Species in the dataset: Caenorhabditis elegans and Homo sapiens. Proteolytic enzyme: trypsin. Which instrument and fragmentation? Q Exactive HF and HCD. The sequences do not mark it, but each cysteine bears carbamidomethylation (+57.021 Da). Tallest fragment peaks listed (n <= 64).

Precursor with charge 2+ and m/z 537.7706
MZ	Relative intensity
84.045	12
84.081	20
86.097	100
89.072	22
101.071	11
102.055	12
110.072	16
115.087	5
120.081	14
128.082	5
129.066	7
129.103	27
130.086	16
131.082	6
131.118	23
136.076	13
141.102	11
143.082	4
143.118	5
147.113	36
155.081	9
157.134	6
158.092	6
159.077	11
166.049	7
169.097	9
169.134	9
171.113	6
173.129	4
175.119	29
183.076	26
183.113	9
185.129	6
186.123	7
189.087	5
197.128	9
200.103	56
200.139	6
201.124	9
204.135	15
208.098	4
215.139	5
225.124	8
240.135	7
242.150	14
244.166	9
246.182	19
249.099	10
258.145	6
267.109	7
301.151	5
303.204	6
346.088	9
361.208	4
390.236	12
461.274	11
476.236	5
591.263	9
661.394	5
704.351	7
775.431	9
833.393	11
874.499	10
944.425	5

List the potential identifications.
LQEIDDDVK 99%

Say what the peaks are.
84.045  imm(E-H2O)
84.081  imm(K-NH3)
86.097  imm(L/I)
101.071  imm(Q)
102.055  imm(E)
129.103  y1-H2O
130.086  y1-NH3
147.113  y1
225.124  b2-NH3
242.150  b2
246.182  y2
346.088  internal DDD
361.208  y3
476.236  y4
591.263  y5
704.351  y6
833.393  y7
944.425  y8-NH3
Probably co-isolated: AQVNSLASVGK/2 at m/z 537.30, with b2 200.103, y2 204.135, y3 303.204, y4 390.236, y5 461.274, y7 661.394, y8 775.431, y9 874.499